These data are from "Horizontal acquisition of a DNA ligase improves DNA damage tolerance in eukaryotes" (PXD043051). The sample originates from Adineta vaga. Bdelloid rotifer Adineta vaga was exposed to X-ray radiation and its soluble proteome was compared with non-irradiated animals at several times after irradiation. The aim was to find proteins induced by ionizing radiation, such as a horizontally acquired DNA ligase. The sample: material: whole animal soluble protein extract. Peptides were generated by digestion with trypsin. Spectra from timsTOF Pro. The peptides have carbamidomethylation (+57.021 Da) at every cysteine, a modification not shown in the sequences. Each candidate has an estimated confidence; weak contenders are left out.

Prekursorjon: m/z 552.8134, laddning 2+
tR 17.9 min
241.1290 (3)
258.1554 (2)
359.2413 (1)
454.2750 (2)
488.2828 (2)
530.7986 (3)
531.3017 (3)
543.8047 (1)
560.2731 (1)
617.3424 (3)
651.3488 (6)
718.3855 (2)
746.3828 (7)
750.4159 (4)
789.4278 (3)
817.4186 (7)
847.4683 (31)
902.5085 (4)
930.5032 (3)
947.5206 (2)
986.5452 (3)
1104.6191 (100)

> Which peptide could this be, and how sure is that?
#1 TRPVYEAIR - very strong, 99%

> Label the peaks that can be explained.
241.1290 → b2-NH3
258.1554 → b2
359.2413 → y3
454.2750 → b4
488.2828 → y4
543.8047 → p-H2O++
560.2731 → internal-PVYEA
617.3424 → b5
651.3488 → y5
718.3855 → a6
746.3828 → b6
750.4159 → y6
789.4278 → a7
817.4186 → b7
847.4683 → y7
902.5085 → a8
930.5032 → b8
986.5452 → y8-NH3
1104.6191 → p

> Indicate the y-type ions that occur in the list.
y3, y4, y5, y6 and y7.

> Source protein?
Histidine ammonia-lyase (BJG266_LOCUS9727, A0A813YP33, Adineta steineri), residues 515 to 523; number of other genes with the same peptide: 5.

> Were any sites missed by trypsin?
There are none.